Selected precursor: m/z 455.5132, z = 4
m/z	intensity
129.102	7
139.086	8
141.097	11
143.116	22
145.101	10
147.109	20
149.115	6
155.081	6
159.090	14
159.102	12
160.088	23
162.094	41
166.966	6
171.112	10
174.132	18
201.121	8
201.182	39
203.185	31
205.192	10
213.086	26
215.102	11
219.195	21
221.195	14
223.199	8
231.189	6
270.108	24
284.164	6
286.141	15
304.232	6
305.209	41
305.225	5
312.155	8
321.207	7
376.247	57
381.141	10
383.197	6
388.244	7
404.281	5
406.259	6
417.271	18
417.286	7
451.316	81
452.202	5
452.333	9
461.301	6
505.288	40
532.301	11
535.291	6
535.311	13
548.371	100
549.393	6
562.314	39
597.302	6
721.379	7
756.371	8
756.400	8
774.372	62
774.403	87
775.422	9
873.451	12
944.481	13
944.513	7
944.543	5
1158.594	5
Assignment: (+304.21)-AEGPDVAVDLPK(+304.21)
Estimated confidence: almost certain, 99%
Modified residues: an iTRAQ 8-plex tag on the N-terminus and an iTRAQ 8-plex tag on K12 | Formula: C67[13C]14H135N19[15N]2O25 | Theoretical neutral mass: 1818.0348 Da | Share of listed intensity explained: 42% | Bond coverage: 9 of 11 | Protein match: AHNAK nucleoprotein (Ahnak, E9Q616) | Species: Mus musculus | Residues the ladder does not order: P4-D5, V8-D9
Peak identities:
129.102	7	n/a
139.086	8	n/a
141.097	11	n/a
143.116	22	n/a
145.101	10	n/a
147.109	20	n/a
149.115	6	n/a
155.081	6	n/a
159.090	14	n/a
159.102	12	n/a
160.088	23	n/a
162.094	41	n/a
166.966	6	n/a
171.112	10	n/a
174.132	18	n/a
201.121	8	n/a
201.182	39	n/a
203.185	31	n/a
205.192	10	n/a
213.086	26	n/a
215.102	11	n/a
219.195	21	n/a
221.195	14	n/a
223.199	8	n/a
231.189	6	n/a
270.108	24	int GPD
284.164	6	n/a
286.141	15	int DVA
304.232	6	n/a
305.209	41	n/a
305.225	5	n/a
312.155	8	int PDV
321.207	7	n/a
376.247	57	b1
381.141	10	n/a
383.197	6	n/a
388.244	7	n/a
404.281	5	n/a
406.259	6	n/a
417.271	18	n/a
417.286	7	n/a
451.316	81	y1
452.202	5	n/a
452.333	9	n/a
461.301	6	n/a
505.288	40	b2
532.301	11	n/a
535.291	6	n/a
535.311	13	n/a
548.371	100	y2
549.393	6	n/a
562.314	39	b3
597.302	6	n/a
721.379	7	n/a
756.371	8	b5-H2O
756.400	8	n/a
774.372	62	n/a
774.403	87	b5
775.422	9	n/a
873.451	12	b6
944.481	13	n/a
944.513	7	b7
944.543	5	n/a
1158.594	5	b9

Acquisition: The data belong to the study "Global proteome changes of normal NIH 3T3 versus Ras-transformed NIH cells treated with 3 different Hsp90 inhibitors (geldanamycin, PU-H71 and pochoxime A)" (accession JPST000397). Taxonomy: Mus musculus. Protease: trypsin. The measurements were made on TripleTOF 5600.